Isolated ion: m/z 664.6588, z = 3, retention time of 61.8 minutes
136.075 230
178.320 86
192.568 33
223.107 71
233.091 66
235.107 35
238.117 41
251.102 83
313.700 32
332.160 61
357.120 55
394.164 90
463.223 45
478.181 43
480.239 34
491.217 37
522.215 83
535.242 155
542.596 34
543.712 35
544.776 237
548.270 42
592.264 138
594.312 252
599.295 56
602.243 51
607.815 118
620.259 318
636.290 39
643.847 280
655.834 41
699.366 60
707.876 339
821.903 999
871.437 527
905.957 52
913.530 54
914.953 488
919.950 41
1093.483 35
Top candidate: YSVC[Nethylmaleimide]QVVGVEPDRPYR
Match confidence: 90%
Not ruled out: none found
Modifications: N-ethylmaleimide on C4
Elemental formula: C88H134N24O27S
Mass error: -1.3 ppm
Bond coverage: 7 of 15
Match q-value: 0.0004
Protein match: Pol II transcription elongation factor (FGENESH: predicted gene_2.220, A0A0K3C9I1)
Precursor neutral mass: 1990.955 Da
Order not shown by the fragments: G8-R16
Peak assignments: imm(Y) (136.075); a2 (223.107); b2-H2O (233.091); b2 (251.102); b3-H2O (332.160); int. C[Nethylmaleimide]Q (357.120); y9++ (544.776); y13+++ (548.270); y10++ (594.312); y11++ (643.847); y12-NH3++ (699.366); y12++ (707.876); y13++ (821.903); y14++ (871.437); y15++ (914.953)

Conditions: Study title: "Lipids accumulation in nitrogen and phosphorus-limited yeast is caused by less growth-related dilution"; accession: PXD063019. Species listed for the study: Yarrowia lipolytica and Rhodotorula toruloides. Experimental condition: strain: IFO0880; material: cells; method: label-free data-dependent acquisition, Orbitrap Fusion Lumos. The protease used was trypsin. The technique used to fragment the peptides was HCD.